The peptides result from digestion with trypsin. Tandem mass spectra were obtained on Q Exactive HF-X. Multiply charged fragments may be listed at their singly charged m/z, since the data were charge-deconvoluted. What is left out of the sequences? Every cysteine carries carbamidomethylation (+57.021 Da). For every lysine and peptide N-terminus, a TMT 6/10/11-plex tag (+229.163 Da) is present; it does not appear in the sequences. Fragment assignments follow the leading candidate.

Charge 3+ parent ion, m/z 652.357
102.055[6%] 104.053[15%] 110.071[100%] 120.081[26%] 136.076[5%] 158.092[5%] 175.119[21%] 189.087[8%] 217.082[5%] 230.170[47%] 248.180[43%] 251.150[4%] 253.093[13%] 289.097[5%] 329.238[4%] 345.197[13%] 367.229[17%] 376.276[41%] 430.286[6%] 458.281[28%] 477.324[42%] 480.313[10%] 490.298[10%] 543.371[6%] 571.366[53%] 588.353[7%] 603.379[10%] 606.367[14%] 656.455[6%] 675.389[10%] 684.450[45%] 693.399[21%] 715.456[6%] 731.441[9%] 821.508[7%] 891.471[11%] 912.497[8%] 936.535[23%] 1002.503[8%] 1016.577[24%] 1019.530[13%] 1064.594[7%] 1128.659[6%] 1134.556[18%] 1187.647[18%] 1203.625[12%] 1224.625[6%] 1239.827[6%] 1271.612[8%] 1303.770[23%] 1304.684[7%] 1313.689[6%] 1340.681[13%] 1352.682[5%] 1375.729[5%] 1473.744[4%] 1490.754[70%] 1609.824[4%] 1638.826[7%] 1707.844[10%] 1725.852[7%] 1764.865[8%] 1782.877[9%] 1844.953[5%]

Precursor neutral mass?
1954.049 Da, obtained as 3 × (m/z − 1.00728).

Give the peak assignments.
y1 +R 175.119; y4 +TTL 490.298; y5 +I 603.379; y6 +Q 731.441; y7 +C 891.471; y8 +Q 1019.530; y9 +D 1134.556; y10 +H 1271.612; b1 +D 345.197; b2 +L 458.281; b3 +L 571.366; b4 +L 684.450; b5 +H 821.508; b6 +D 936.535; b7 +Q 1064.594; b8 +C 1224.625; b9 +Q 1352.682; y1-NH3 158.092; y8-NH3 1002.503; a2 430.286; a3 543.371; a4 656.455; internal LH 251.150; internal HD 253.093; internal QC 289.097; immonium H 110.071; intact tag 230.170

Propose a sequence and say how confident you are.
DLLLHDQCQITTLR
Probability: 0.99

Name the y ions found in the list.
y1, y4, y5, y6, y7, y8, y9 and y10.